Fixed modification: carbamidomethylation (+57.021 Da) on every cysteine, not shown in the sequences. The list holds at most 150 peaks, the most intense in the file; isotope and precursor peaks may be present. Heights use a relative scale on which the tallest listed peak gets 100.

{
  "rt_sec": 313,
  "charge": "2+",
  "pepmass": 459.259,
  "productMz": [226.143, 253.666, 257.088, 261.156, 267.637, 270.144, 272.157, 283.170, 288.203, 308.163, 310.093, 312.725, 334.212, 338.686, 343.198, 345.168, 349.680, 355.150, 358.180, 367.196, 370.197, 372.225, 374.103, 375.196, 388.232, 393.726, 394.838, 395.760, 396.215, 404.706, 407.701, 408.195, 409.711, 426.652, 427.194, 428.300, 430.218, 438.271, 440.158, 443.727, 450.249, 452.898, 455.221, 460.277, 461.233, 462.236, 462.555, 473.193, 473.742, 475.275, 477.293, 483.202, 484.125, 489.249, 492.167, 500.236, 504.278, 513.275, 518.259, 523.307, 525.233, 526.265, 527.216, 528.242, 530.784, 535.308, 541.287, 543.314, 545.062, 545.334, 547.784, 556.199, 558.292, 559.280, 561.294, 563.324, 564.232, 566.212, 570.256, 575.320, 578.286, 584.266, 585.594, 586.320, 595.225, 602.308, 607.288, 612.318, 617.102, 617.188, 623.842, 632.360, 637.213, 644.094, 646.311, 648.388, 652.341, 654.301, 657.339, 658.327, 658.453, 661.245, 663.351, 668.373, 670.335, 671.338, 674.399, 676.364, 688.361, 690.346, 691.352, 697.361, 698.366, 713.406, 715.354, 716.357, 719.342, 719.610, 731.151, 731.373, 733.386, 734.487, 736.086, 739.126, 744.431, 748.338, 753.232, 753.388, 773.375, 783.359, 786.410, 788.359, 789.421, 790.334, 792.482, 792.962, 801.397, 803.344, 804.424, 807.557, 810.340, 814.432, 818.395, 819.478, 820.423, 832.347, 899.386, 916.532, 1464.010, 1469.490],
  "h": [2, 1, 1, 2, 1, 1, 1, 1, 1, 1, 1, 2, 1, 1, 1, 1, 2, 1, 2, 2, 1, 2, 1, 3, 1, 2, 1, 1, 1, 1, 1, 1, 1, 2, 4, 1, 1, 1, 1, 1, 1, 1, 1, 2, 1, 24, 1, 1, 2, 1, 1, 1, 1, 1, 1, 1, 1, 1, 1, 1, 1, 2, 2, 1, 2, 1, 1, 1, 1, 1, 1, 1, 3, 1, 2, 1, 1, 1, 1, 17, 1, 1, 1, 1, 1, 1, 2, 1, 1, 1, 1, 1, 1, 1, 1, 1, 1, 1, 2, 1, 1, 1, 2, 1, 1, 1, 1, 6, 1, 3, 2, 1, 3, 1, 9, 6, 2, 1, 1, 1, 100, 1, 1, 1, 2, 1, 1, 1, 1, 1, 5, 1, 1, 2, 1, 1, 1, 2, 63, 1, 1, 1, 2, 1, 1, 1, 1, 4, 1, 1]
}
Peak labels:
mz,ion
733.386,y8
804.424,y9
462.236,y5
575.320,y6
676.364,y7
786.410,y9-H2O
375.196,y4
558.292,y6-NH3
261.156,y2
367.196,y8(2+)
438.271,b5-H2O
343.198,b4
338.686,y7(2+)
450.249,p-H2O(2+)
753.388,b9-H2O
543.314,b6
Peptide call: LAGTLSGGNK
Chance of being right: 0.99
Modifications: none; Calculated monoisotopic mass: 916.4978 Da; Intensity explained: 59%; Bond coverage: 7 of 9; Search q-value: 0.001; Observed mass: 916.503 Da; Order not shown by the fragments: N9-K10

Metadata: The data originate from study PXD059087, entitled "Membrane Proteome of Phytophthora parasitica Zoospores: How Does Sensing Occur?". The material is from Phytophthora nicotianae. The sample: material: zoospore cell body membrane fraction; time: zoospore stage; medium: V8 liquid medium, then 2% water agar for 7 days, zoospores released in water; extract: membrane-enriched (Mem-PER), SDS-PAGE gel band in-gel tryptic digest. Proteins were subjected to digestion with trypsin. Instrument used: timsTOF Pro.